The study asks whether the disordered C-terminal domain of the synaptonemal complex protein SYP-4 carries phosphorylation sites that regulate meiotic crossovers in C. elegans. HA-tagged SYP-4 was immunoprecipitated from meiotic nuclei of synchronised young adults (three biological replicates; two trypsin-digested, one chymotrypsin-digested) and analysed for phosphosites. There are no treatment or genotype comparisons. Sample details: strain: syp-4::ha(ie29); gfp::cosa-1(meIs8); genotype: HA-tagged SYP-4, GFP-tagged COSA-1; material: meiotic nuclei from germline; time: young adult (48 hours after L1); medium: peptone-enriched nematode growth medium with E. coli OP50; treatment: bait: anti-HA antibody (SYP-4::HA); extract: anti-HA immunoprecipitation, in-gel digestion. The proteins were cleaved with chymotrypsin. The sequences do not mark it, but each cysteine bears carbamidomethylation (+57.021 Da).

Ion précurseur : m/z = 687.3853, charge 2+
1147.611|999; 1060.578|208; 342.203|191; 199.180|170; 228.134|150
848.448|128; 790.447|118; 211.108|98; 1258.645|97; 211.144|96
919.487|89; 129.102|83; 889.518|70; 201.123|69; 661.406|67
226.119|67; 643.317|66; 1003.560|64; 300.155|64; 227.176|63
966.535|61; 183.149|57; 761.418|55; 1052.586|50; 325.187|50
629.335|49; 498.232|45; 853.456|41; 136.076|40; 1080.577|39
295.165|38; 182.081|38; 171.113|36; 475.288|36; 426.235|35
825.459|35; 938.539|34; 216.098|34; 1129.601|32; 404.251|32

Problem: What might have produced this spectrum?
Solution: {"LIDLASGGTAAAVSK": "near certain, 99%"}

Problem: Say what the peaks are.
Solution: 129.102: y1-H2O, 171.113: internal AV, 199.180: a2, 216.098: internal ASG, 227.176: b2, 300.155: internal DLA, 342.203: b3, 404.251: y4, 475.288: y5, 761.418: y9, 848.448: y10, 919.487: y11

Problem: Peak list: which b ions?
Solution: b2 and b3.

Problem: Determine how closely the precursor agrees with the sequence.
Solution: Since the calculated m/z is 687.3854, the error works out to -0.1 ppm.

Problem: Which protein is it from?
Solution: ADP/ATP translocase (ant-1.4, G5EFU2), residues 26 to 40 (other genes whose proteins hold it: 3).